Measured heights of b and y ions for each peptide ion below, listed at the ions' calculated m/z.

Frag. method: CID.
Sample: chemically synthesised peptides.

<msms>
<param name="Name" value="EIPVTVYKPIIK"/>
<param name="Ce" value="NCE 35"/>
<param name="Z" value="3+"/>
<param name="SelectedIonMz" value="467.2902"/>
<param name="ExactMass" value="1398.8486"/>
<moz>147.113 235.670 243.134 260.197 340.187 373.281 381.250 430.784 439.255 470.334 481.308 530.842 540.303 570.837 579.368 598.429 635.910 639.371 761.492 860.560 930.529</moz>
<int>1 1 5 1 1 1 1 7 1 1 16 11 1 1 100 1 1 1 1 1 1</int>
<ann>"y1" "y4++" "b2" "y2" "b3" "y3" "y6++" "y7++" "b4" "y4" "y8++" "y9++" "b5" "b10++" "y10++" "y5" "y11++" "b6" "y6" "y7" "b8"</ann>
</msms>

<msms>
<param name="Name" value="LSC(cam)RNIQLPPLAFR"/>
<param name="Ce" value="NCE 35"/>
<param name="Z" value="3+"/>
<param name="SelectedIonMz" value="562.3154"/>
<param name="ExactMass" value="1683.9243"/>
<moz>175.119 197.116 201.123 259.131 302.184 316.153 322.187 350.711 361.154 372.695 393.224 407.253 436.724 493.266 506.309 517.255 527.824 541.792 584.846 590.319 603.361 631.298 662.896 682.379 700.414 742.911 744.382 755.914 786.427 813.498 872.441 941.557 985.525 1082.578 1292.714</moz>
<int>1 1 1 1 4 1 2 100 1 4 3 6 35 72 2 1 4 18 1 1 20 2 2 1 94 13 6 1 5 14 9 3 29 1 1</int>
<ann>"y1" "y3++" "b2" "b4++" "y5++" "b5++" "y2" "y6++" "b3" "b6++" "y3" "y7++" "b7++" "b8++" "y4" "b4" "y9++" "b9++" "y10++" "b10++" "y5" "b5" "y11++" "b12++" "y6" "y12++" "b6" "b13++" "y13++" "y7" "b7" "y8" "b8" "b9" "b11"</ann>
</msms>

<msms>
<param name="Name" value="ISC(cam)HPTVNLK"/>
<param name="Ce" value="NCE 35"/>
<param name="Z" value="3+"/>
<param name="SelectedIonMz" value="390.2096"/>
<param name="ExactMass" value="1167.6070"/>
<moz>147.113 201.123 249.610 260.197 287.682 298.136 336.208 348.660 374.240 398.195 404.737 455.216 473.308 484.753 498.213 511.758 528.269 574.356 595.266 671.409 795.382 808.468 909.425</moz>
<int>1 6 1 1 1 1 11 1 1 1 4 1 1 22 4 1 100 1 1 3 1 1 1</int>
<ann>"y1" "b2" "b4++" "y2" "y5++" "b5++" "y6++" "b6++" "y3" "b7++" "y7++" "b8++" "y4" "y8++" "b4" "b9++" "y9++" "y5" "b5" "y6" "b7" "y7" "b8"</ann>
</msms>